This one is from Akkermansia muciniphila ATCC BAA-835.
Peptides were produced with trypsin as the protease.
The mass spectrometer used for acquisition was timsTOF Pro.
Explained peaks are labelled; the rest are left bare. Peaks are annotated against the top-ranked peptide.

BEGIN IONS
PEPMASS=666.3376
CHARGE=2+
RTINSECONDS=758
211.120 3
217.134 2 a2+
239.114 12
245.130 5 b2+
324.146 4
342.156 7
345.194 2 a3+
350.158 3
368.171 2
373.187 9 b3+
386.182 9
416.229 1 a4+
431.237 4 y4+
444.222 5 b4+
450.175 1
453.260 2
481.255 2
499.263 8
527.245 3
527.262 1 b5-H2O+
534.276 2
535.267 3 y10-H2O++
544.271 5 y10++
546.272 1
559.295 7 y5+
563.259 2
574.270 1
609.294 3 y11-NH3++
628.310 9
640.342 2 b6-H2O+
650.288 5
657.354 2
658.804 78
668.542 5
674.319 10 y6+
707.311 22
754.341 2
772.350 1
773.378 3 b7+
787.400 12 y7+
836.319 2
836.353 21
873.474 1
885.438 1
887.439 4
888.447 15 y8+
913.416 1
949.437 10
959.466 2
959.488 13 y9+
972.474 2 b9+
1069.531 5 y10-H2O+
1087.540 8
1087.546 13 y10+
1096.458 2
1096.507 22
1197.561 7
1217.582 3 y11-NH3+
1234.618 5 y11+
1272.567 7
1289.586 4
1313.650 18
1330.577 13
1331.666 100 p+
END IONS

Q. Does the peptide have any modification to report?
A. No modification to report.

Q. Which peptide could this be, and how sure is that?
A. PFQATLDQAQGR (firm)

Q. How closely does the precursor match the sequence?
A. The calculated m/z equals 666.3388; accordingly, the error equals -1.7 ppm.